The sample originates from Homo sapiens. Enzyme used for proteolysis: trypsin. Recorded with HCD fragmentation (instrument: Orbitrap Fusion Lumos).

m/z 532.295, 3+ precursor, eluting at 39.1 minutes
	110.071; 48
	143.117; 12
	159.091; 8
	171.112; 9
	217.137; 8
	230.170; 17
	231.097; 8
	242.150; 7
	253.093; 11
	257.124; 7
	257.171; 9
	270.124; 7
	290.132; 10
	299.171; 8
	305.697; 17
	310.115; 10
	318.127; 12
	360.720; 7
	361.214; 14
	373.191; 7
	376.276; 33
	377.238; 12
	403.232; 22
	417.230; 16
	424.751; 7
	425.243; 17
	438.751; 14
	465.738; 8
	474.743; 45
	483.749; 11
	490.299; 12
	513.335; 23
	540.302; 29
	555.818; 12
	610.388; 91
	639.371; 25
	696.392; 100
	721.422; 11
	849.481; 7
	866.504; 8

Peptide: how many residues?
The peptide has 11 residues.

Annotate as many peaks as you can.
{"y1": 376.28, "y2": 513.34, "y2++": 257.17, "y3": 610.39, "y3++": 305.70, "y5": 866.50, "y6++": 490.30, "y7++": 555.82, "b2": 171.11, "b3": 299.17, "y4-NH3": 721.42, "y4-NH3++": 361.21, "y5-NH3": 849.48, "y5-NH3++": 425.24, "a2": 143.12, "internal IQ": 242.15, "internal QQ": 257.12, "internal WM-CO": 290.13, "internal WM": 318.13, "internal MIQ": 373.19, "imm. H": 110.07, "imm. W": 159.09, "cleaved tag": 230.17}

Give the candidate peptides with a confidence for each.
VAQWMIQQPHK(+229.16)
How sure: secure, 99%
Could also be: n/a

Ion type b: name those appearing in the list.
b2 and b3.